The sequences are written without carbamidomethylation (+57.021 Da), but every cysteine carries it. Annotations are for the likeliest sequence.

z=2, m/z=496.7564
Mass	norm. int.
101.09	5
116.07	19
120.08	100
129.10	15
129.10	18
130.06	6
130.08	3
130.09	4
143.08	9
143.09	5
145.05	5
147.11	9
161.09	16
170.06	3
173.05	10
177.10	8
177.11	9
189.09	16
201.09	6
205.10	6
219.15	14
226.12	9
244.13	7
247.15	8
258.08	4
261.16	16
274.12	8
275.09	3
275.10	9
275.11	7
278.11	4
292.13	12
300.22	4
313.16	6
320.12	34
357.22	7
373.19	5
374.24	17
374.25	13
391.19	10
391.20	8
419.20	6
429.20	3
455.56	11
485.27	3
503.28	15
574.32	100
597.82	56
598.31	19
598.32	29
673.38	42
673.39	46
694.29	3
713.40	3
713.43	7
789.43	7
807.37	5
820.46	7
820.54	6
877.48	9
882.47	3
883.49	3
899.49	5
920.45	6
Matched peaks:
Imm-F 120.08
y_5 574.32
y_6 673.39
b_3 320.12
y_1-18 129.10
y_3 374.24
y_2 261.16
y_4 503.28
FV-28 internal 219.15
a_3 292.13
b_2 173.05
y_8 877.48
y_1 147.11
FV internal 247.15
GF-28 internal 177.10
a_4 391.20
y_3-17 357.22
y_2-17 244.13
y_7 820.46
b_4 419.20
AE internal 201.09
GF internal 205.10
y_1-17 130.09
y_4-18 485.27
Matches:
1) DGFVAELNK, 99%
Chemical formula: C44H69N11O15
Monoisotopic mass: 991.4975 Da
Explained intensity: 54%
Cleavages seen: 8 of 8
Protein match: Basic secretory protease (CK203_023804, A0A438E9W8)
Precursor neutral mass: 991.498 Da
Residues the ladder does not order: none

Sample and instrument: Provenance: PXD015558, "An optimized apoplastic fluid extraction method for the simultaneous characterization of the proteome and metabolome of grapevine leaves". The material is from Vitis vinifera. Sample details: material: leaf apoplastic fluid; extract: apoplastic proteins, methanol/ammonium acetate precipitated, in-gel trypsin digest. The digest was prepared with trypsin. Instrument of acquisition: TripleTOF 6600.